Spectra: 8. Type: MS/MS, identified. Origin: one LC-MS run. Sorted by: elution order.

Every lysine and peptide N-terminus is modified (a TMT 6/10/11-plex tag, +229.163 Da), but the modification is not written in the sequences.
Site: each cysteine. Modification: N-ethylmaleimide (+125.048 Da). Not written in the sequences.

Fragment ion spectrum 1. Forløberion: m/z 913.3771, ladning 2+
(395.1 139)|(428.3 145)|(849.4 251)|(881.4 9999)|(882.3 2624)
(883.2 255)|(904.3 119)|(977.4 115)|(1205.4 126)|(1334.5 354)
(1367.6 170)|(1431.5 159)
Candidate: M[+15.9949]DCQECPEGYR [0.90]
Mass error: +4.2 ppm; Matched intensity: 7%; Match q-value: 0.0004
Peak labels:
- 395.1: y3
- 849.4: y6
- 1334.5: y9
- 977.4: b5
- 1205.4: b6

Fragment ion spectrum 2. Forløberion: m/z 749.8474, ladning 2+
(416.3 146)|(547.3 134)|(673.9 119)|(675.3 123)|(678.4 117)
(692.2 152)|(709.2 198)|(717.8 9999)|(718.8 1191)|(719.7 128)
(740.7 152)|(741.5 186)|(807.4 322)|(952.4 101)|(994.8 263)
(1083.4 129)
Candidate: WMMEQQM[+15.9949]NR [0.90]
Mass error: +4.9 ppm; Matched intensity: 4%; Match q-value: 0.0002
Peak labels:
- 416.3: b1
- 678.4: b3
- 807.4: b4

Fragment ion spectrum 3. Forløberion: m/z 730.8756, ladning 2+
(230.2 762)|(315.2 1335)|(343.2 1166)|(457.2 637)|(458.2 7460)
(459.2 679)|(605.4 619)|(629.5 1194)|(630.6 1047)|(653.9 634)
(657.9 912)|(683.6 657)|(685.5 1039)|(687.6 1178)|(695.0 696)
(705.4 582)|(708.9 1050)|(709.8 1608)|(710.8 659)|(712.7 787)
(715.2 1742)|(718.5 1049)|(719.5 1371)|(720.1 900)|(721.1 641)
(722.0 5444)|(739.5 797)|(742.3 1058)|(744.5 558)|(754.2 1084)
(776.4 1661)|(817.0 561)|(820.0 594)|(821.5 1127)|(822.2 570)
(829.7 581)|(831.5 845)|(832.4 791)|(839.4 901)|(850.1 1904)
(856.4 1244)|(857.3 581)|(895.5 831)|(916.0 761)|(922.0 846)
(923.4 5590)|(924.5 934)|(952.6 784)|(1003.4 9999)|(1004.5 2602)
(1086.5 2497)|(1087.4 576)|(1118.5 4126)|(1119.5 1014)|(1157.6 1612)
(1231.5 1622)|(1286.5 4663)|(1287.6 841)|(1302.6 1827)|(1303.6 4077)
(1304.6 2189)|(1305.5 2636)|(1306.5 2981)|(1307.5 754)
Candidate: LDFNGFYAER [0.99]
Mass error: +4.6 ppm; Matched intensity: 56%; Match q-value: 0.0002
Peak labels:
- 742.3: y6
- 856.4: y7
- 1003.4: y8
- 1118.5: y9
- 343.2: b1
- 458.2: b2
- 605.4: b3
- 719.5: b4
- 776.4: b5
- 923.4: b6
- 1086.5: b7
- 1157.6: b8
- 1286.5: b9
- 839.4: y7-NH3
- 315.2: a1
- 895.5: a6
- 722.0: precursor-H2O^2
- 459.2: b2+i
- 857.3: y7+i
- 924.5: b6+i
- 1004.5: y8+i
- 1087.4: b7+i
- 1119.5: y9+i
- 1287.6: b9+i

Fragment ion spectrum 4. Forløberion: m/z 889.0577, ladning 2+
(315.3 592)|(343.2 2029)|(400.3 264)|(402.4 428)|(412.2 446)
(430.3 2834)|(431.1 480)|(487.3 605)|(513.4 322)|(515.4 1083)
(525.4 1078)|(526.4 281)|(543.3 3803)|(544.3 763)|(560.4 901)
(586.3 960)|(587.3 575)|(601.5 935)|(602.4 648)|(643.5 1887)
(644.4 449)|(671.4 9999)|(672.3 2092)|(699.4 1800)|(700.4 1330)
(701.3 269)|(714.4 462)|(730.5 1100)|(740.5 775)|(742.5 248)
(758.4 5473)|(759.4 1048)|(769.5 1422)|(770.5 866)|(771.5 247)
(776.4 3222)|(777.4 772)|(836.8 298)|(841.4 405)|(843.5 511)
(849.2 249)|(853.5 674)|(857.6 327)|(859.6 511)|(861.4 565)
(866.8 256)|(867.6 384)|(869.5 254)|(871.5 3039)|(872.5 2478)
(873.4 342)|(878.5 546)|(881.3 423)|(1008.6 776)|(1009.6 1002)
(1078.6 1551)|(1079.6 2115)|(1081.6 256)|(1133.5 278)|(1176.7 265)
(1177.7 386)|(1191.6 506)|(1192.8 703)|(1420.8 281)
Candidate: QEVLPVLPAPQK [0.90]
Mass error: +5.3 ppm; Matched intensity: 27%; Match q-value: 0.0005
Peak labels:
- 601.5: y3
- 769.5: y5
- 1078.6: y8
- 586.3: b3
- 699.4: b4
- 1008.6: b7
- 1176.7: b9
- 878.5: b6-NH3
- 671.4: a4
- 867.6: a6
- 770.5: y5+i

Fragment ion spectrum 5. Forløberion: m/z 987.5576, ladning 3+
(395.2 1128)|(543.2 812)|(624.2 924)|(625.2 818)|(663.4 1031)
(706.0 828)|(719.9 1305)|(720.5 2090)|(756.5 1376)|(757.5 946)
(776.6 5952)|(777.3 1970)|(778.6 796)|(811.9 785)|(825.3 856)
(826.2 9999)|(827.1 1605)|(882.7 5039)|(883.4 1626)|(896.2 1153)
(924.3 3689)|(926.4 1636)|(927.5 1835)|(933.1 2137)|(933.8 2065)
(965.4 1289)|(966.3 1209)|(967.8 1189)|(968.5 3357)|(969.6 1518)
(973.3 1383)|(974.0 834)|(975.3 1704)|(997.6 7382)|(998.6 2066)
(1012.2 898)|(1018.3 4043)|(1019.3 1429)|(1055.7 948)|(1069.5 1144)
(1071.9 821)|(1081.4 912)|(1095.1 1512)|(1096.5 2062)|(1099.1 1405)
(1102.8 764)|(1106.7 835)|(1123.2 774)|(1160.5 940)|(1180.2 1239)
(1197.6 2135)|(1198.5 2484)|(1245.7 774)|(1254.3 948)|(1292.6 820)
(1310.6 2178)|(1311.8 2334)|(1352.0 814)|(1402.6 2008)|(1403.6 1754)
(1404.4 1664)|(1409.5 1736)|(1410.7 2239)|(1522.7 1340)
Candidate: GANAVNPDKLLVITVATAETEGYR [0.99]
Mass error: +4.2 ppm; Matched intensity: 42%; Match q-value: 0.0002
Peak labels:
- 395.2: y3
- 625.2: y5
- 825.3: y7
- 926.4: y8
- 1096.5: y10
- 1197.6: y11
- 1310.6: y12
- 1522.7: y14
- 543.2: b4
- 756.5: b6
- 968.5: b8
- 663.4: b9^2
- 719.9: b10^2
- 776.6: b11^2
- 826.2: b12^2
- 882.7: b13^2
- 933.1: b14^2
- 1018.3: b16^2
- 969.6: b8+i

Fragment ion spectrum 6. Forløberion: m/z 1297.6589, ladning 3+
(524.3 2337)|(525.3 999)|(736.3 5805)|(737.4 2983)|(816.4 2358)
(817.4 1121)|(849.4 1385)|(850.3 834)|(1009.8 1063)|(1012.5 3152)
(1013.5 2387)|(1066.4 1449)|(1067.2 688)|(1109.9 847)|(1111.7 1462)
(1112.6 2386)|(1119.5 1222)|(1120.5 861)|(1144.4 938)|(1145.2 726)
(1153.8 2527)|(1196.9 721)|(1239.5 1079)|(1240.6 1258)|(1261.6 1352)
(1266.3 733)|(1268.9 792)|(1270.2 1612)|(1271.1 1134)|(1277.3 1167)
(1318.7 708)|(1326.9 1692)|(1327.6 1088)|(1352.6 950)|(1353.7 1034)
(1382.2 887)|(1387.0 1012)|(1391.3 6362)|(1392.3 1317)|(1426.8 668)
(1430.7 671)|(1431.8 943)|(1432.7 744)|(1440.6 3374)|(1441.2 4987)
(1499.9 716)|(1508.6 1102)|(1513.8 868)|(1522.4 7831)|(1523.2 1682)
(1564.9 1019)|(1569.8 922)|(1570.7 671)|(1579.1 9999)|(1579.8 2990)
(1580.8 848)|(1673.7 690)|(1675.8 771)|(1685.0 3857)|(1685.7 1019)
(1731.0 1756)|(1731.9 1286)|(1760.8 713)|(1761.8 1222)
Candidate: SDRIDAMTPTLGSSNNQLSSSFLQVYIPDYSVR [0.90]
Mass error: +4.9 ppm; Matched intensity: 39%; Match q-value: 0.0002
Peak labels:
- 524.3: y4
- 736.3: y6
- 849.4: y7
- 1012.5: y8
- 1111.7: y9
- 1239.5: y10
- 1352.6: y11
- 1499.9: y12
- 1673.7: y14
- 1760.8: y15
- 1387.0: y25^2
- 816.4: b5
- 1119.5: b8
- 1430.7: b11
- 1009.8: b17^2
- 1066.4: b18^2
- 1109.9: b19^2
- 1196.9: b21^2
- 1270.2: b22^2
- 1326.9: b23^2
- 1440.6: b25^2
- 1261.6: b22-NH3^2 or b22-H2O^2
- 525.3: y4+i
- 737.4: y6+i
- 817.4: b5+i
- 850.3: y7+i
- 1013.5: y8+i
- 1120.5: b8+i

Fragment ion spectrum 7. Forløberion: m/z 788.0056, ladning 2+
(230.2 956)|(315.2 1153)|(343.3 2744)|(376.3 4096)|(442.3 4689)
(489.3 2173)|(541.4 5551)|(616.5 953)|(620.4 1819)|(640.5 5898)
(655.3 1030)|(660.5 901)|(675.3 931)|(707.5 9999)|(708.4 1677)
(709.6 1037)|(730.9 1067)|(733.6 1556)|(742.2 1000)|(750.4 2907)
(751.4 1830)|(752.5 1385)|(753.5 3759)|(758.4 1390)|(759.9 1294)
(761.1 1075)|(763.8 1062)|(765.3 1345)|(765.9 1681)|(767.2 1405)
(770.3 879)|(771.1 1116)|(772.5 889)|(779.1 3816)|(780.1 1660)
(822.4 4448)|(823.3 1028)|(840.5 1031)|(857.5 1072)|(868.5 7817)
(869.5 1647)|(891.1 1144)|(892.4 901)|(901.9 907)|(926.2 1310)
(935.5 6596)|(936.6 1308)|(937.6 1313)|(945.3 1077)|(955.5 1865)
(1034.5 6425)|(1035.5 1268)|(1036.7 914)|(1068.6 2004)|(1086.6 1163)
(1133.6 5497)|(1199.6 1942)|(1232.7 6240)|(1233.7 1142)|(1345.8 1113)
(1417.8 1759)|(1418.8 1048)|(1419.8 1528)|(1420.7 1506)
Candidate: IVVVLDSMIK [0.99]
Mass error: +5.3 ppm; Matched intensity: 69%; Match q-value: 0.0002
Peak labels:
- 376.3: y1
- 489.3: y2
- 620.4: y3
- 707.5: y4
- 822.4: y5
- 935.5: y6
- 1034.5: y7
- 1133.6: y8
- 1232.7: y9
- 343.3: b1
- 442.3: b2
- 541.4: b3
- 640.5: b4
- 753.5: b5
- 868.5: b6
- 955.5: b7
- 1086.6: b8
- 1199.6: b9
- 937.6: b7-H2O
- 1068.6: b8-H2O
- 315.2: a1
- 779.1: precursor-H2O^2
- 708.4: y4+i
- 823.3: y5+i
- 869.5: b6+i
- 936.6: y6+i
- 1035.5: y7+i
- 1233.7: y9+i

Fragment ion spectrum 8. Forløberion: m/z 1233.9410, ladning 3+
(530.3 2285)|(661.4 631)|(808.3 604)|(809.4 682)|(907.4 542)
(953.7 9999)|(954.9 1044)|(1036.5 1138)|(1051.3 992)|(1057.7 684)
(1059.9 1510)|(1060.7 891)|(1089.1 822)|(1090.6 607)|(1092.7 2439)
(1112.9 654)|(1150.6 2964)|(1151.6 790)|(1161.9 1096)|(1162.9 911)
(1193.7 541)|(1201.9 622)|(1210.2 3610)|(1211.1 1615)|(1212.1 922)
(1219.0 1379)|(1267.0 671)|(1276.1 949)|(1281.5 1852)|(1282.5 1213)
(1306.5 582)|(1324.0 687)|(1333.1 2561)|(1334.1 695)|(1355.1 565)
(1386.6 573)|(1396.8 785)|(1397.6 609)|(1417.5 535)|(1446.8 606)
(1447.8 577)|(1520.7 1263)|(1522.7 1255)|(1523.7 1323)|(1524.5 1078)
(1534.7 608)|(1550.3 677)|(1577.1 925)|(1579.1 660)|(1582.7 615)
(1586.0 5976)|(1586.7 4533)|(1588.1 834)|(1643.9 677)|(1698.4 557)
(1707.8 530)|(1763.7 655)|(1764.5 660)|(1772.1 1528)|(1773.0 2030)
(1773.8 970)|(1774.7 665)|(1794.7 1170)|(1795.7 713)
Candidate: GGADMFVENMPGFPDNIRPSSSGGYWVAAATIR [0.90]
Mass error: +5.4 ppm; Matched intensity: 53%; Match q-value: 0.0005
Peak labels:
- 1522.7: y15
- 953.7: y18^2
- 1059.9: y20^2
- 1161.9: y22^2
- 1210.2: y23^2
- 1333.1: y25^2
- 1446.8: y27^2
- 1520.7: y28^2
- 1586.0: y29^2
- 530.3: b4
- 661.4: b5
- 808.3: b6
- 907.4: b7
- 1036.5: b8
- 1150.6: b9
- 1281.5: b10
- 1582.7: b13
- 1794.7: b15
- 1090.6: y10-NH3
- 1151.6: b9+i
- 1282.5: b10+i
- 1523.7: y15+i
- 1795.7: b15+i

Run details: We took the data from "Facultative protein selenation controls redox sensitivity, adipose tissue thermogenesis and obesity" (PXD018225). The analysed material came from Mus musculus. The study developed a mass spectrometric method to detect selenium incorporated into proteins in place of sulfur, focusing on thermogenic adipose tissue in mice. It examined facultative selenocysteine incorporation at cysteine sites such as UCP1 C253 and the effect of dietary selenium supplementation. enzyme=trypsin. For these measurements the instrument was LTQ Orbitrap Velos and fragmentation was done by CID. Fragment m/z values are accurate only to about 0.5.